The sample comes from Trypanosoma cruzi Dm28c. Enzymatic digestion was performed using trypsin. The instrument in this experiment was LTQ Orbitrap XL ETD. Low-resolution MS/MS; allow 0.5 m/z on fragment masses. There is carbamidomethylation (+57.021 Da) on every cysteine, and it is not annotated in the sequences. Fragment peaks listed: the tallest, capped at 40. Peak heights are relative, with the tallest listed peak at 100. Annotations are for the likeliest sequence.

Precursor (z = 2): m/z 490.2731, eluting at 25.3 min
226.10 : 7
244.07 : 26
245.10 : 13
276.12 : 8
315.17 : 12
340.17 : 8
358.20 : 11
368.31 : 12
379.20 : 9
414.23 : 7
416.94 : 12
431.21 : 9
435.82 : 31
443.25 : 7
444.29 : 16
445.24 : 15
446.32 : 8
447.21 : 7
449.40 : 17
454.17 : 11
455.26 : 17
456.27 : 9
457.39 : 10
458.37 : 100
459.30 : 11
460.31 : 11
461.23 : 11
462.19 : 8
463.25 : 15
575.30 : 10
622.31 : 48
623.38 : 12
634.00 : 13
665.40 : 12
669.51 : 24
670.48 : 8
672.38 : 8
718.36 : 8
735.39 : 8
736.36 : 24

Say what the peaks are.
y2 +PK (244.07) | y3 +A (315.17) | y4 +V (414.23) | y6 +HA (622.31) | y7 +I (735.39) | y7 2+ (368.31) | y8 2+ +P (416.94) | b2 +M(ox)P (245.10) | b3 +I (358.20) | b6 +HAV (665.40) | b7 +A (736.36) | y2-H2O (226.10) | b3-H2O (340.17) | y6 iso1 (623.38)

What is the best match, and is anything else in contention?
M(ox)PIHAVAPK (99%)